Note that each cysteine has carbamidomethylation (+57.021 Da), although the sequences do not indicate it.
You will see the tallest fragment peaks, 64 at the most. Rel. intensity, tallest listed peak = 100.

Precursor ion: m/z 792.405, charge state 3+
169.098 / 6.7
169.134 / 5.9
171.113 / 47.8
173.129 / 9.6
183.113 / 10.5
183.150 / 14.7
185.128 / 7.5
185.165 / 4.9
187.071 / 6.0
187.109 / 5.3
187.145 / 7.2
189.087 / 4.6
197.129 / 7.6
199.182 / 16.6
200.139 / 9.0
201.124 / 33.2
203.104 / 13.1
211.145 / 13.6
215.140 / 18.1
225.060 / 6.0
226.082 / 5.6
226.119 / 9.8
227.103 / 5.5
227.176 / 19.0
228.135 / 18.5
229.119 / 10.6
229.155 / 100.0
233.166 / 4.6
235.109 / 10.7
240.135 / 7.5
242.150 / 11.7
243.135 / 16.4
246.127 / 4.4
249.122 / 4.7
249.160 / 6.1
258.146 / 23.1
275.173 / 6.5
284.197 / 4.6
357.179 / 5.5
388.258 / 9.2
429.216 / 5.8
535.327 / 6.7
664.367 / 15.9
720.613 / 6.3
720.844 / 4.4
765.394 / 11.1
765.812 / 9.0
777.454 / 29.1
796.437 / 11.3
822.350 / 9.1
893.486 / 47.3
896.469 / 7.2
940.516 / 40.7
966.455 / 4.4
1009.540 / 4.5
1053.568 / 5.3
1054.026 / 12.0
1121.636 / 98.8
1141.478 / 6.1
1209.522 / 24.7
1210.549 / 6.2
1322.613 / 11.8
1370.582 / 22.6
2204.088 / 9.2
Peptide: AVVGEEALTSDDLLYLEFLQK with a sodium ion in place of a proton (+21.982 Da); the site is not settled
Assignment confidence: 0.40
Runners-up: none
Neutral mass: 2374.193 Da
What each peak is:
171.113 → b2
258.146 → y2-NH3
275.173 → y2
388.258 → y3
535.327 → y4
664.367 → y5
777.454 → y6
940.516 → y7
1209.522 → b12
1322.613 → b13

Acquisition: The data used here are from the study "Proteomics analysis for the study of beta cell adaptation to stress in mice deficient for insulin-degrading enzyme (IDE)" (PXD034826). The origin of the sample is Mus musculus. Sample conditions: strain: NOD; material: pancreatic islets. Protease: trypsin. Run on timsTOF. Charge deconvolution was applied to those fragments whose charge was readable.